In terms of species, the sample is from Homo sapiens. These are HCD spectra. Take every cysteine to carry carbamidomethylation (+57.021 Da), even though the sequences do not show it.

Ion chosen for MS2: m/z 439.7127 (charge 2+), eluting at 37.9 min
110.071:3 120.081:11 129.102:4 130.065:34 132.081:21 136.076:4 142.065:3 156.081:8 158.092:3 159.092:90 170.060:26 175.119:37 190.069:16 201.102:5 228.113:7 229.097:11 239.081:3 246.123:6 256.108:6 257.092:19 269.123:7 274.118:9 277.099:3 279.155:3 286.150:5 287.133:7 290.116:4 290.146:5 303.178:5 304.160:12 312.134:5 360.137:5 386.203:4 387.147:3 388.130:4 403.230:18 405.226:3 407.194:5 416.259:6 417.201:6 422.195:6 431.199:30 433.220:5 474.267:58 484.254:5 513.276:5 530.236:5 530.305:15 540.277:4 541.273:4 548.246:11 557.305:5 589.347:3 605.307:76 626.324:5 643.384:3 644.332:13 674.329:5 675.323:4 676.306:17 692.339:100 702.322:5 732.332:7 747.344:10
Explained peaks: y1 +R 175.12 | y2 +E 304.16 | y3 +V 403.23 | y4 +A 474.27 | y5 +M 605.31 | y6 +S 692.34 | b2 +WS 274.12 | y1-NH3 158.09 | y2-H2O 286.15 | y2-NH3 287.13 | y3-NH3 386.20 | y6-H2O 674.33 | b2-H2O 256.11 | b3-H2O 387.15 | a2 246.12 | prec-NH3++ 431.20 | int SMA 290.12 | Imm-W 159.09
Sequence: WSMAVER
Chance of being right: 99%
PTMs: none
Calculated mass: 877.4116 Da
Error: -0.9 ppm
Bond coverage: 6 of 6
Protein's organism: Homo sapiens
Measured neutral mass: 877.411 Da